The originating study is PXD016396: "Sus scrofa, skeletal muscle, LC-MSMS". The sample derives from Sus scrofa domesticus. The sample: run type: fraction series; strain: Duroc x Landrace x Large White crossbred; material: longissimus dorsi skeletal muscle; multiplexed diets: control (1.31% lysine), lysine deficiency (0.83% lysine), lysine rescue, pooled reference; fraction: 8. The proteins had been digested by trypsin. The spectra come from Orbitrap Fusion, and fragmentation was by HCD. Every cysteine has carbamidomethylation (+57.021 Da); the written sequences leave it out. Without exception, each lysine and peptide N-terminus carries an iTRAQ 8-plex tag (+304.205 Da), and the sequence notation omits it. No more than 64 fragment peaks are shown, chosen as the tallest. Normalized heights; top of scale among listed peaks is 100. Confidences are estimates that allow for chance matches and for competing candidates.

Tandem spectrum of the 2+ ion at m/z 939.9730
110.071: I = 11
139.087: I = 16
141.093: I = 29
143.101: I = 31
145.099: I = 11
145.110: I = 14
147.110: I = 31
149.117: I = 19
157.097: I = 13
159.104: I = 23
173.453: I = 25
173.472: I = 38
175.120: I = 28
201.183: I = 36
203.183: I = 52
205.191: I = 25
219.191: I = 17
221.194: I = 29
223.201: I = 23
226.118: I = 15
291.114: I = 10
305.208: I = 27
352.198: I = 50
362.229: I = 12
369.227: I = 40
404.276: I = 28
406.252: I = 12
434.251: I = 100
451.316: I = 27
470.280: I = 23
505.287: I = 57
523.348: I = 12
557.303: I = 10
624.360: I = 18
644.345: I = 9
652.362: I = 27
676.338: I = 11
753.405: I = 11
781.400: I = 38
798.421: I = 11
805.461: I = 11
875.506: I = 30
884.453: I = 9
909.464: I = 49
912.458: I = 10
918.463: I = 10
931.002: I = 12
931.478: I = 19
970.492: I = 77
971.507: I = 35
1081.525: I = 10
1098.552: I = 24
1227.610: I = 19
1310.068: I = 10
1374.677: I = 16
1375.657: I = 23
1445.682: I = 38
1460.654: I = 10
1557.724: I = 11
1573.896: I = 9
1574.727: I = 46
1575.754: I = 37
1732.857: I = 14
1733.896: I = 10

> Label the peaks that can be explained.
175.12	y1 +R
369.23	y3 +PP
470.28	y4 +T
557.30	y5 +S
644.35	y6 +S
970.49	y9 +PQT
1098.55	y10 +Q
1227.61	y11 +E
1374.68	y12 +F
1445.68	y13 +A
434.25	b1 +E
505.29	b2 +A
652.36	b3 +F
781.40	b4 +E
909.46	b5 +Q
352.20	y3-NH3
1081.53	y10-NH3
624.36	a3
753.41	a4
931.48	p-NH3(2+)
226.12	internal QP

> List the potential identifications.
#1 EAFEQPQTSSTPPR, confident

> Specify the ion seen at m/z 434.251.
The ion b1 gives the peak at m/z 434.251; it corresponds to the first residue (E), charge 1+.

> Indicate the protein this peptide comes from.
mitogen-activated protein kinase kinase (MAP2K6, A0A4X1SM67), residues 30 to 43.